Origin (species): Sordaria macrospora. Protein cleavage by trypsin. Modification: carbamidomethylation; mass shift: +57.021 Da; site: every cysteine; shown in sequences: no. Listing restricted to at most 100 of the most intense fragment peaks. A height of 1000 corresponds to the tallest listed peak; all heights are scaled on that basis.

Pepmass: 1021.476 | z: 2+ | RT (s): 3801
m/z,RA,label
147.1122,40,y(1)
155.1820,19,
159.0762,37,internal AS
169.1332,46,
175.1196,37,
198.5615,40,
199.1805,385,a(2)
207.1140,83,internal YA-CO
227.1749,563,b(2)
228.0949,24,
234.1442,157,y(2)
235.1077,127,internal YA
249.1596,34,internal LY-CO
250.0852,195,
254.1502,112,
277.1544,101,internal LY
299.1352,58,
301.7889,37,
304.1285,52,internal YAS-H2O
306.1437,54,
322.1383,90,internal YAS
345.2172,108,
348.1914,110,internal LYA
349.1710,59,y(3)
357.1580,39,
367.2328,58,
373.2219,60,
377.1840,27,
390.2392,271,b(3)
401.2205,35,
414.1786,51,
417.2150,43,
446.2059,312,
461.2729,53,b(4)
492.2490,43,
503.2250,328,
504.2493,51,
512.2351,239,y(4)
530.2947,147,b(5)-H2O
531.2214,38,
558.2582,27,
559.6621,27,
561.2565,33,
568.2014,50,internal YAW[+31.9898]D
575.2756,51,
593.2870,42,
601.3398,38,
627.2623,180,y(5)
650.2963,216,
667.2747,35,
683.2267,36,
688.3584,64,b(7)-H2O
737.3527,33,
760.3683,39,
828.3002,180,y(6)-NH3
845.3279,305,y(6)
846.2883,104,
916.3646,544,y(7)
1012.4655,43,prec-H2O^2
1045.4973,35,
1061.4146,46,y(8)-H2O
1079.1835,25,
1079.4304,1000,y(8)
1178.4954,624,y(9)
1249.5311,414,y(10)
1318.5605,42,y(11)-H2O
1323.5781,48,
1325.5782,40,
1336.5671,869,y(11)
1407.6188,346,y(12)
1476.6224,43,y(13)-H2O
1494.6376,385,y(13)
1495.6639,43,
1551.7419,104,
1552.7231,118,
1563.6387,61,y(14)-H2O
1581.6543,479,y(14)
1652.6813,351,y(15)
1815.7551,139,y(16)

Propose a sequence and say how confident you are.
ILYASSASAVYAW[+31.9898]DYDSK
Confidence in the match: 0.90

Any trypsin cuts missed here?
None present.

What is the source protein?
Pyrroloquinoline quinone-dependent pyranose dehydrogenase beta-propeller domain-containing protein (SMACR_09305, A0A8S8ZWW0), residues 112 to 129.